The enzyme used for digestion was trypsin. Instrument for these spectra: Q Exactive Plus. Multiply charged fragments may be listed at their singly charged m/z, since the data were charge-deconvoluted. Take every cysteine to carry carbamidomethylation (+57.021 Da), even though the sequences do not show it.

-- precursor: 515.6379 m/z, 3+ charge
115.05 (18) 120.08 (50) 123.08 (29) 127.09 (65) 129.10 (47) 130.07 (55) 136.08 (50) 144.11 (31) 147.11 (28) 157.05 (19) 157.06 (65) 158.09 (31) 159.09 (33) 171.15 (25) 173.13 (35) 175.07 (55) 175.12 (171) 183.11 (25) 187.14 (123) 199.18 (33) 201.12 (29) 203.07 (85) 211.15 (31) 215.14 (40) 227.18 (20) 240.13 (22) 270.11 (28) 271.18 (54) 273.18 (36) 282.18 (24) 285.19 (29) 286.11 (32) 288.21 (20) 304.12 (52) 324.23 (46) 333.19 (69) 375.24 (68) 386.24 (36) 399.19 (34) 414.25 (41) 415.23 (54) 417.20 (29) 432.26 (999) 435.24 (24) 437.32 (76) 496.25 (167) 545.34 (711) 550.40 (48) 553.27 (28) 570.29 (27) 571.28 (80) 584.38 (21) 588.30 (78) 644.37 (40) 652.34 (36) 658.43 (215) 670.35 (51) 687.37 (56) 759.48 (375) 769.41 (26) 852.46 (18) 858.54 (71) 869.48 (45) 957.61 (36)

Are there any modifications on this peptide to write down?
Yes (carbamylation on K5).

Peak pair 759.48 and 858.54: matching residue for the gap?
The separation is 99.06, consistent with valine (V) at residue mass 99.07.

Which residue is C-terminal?
Arginine (R).

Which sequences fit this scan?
{"SDTLK[Carbamyl]VVTLLGSLR": "highly likely"}

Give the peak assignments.
175.12	y1 +R
288.21	y2 +L
375.24	y3 +S
432.26	y4 +G
545.34	y5 +L
273.18	y5(2+)
658.43	y6 +L
759.48	y7 +T
858.54	y8 +V
957.61	y9 +V
203.07	b2 +SD
304.12	b3 +T
417.20	b4 +L
588.30	b5 +K[Carbamyl]
687.37	b6 +V
158.09	y1-17
271.18	y2-17
414.25	y4-18
415.23	y4-17
286.11	b3-18
399.19	b4-18
570.29	b5-18
571.28	b5-17
670.35	b6-17
869.48	b8-18
435.24	b8-18(2+)
175.07	a2
173.13	internal-VT-28
183.11	internal-VT-18
187.14	internal-TL-28
199.18	internal-LL-28
201.12	internal-VT
215.14	internal-TL
227.18	internal-LL
285.19	internal-LK[Carbamyl]
386.24	internal-TLK[Carbamyl]

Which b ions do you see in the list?
b2, b3, b4, b5 and b6.

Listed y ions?
y1, y2, y3, y4, y5, y6, y7, y8 and y9.

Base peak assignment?
The peak at m/z 432.26 is y4: the last 4 residues (GSLR), charge 1+.